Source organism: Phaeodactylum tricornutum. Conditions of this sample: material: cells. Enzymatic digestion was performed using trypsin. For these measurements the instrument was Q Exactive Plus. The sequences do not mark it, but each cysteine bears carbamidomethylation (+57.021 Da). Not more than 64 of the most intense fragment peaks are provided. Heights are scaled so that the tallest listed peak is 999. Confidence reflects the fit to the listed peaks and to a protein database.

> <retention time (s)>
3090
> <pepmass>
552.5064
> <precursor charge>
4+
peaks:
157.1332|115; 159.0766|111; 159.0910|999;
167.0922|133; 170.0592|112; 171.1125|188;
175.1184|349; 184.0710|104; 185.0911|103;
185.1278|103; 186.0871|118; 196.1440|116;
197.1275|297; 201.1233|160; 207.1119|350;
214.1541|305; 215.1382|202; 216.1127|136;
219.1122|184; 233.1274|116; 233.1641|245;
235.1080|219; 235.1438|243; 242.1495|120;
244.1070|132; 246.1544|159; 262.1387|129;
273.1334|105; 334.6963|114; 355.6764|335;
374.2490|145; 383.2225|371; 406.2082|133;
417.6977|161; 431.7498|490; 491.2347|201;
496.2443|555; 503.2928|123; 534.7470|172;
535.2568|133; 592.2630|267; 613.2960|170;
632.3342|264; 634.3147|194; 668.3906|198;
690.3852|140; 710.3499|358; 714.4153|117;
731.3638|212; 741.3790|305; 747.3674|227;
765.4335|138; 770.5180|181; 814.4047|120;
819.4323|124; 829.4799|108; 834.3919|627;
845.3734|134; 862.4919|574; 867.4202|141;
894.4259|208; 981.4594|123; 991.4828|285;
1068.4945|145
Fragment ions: 175.1184 -> y1 +R; 246.1544 -> y2 +A; 374.2490 -> y3 +K; 503.2928 -> y4 +E; 632.3342 -> y5 +E; 747.3674 -> y6 +D; 834.3919 -> y7 +S; 417.6977 -> y7^2; 981.4594 -> y8 +F; 491.2347 -> y8^2; 1068.4945 -> y9 +S; 534.7470 -> y9^2; 592.2630 -> y10^2 +D; 406.2082 -> b3 +NKY; 634.3147 -> b5 +ID; 159.0910 -> imm(W)
Call: NKYIDFGWDSFSDEEKAR
Chance of being right: 99%
Other candidates: none found
PTMs: none | Error: -0.1 ppm | Bond coverage: 12 of 17 | From protein: Protein fucoxanthin chlorophyll a/c protein (PTTT1_LOCUS16897, A0A8J9S4P9) | Position in protein: 150-167 | Species: Phaeodactylum tricornutum | Neutral mass: 2205.996 Da | Residues whose order the peaks leave open: N1-Y3, I4-D5, F6-W8